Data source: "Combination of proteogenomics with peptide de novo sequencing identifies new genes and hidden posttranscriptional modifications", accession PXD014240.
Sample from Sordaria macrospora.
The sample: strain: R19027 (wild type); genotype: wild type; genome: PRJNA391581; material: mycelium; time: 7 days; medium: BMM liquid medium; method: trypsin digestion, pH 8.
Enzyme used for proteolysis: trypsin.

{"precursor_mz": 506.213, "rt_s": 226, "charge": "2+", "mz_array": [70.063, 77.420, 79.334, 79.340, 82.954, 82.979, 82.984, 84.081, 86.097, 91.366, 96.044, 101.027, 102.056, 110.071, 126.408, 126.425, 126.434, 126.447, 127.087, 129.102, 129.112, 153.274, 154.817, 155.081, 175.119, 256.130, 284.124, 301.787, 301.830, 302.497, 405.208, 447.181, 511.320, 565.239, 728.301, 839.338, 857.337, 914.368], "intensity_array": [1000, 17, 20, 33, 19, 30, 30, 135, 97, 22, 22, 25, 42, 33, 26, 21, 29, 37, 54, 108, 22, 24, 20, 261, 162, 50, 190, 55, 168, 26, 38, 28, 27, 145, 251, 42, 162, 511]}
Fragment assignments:
ion	m/z
y1	175.12
y3	405.21
y4	565.24
y5	728.30
y6	857.34
y7	914.37
b2	155.08
b3	284.12
y6-18	839.34
a2	127.09
a3	256.13
imm(P)	70.06
imm(E)	102.06
imm(R)	129.11
Top candidate: PGEYC[+57.0215]TER
Assignment confidence: secure
PTMs: carbamidomethylation on C5
Calculated mass: 1010.4127 Da
Bonds covered: 6 of 7
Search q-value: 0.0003
Protein's organism: Sordaria macrospora
Precursor neutral mass: 1010.411 Da
Cleavage: one end was not made by the enzyme
Residues whose order the peaks leave open: T6-E7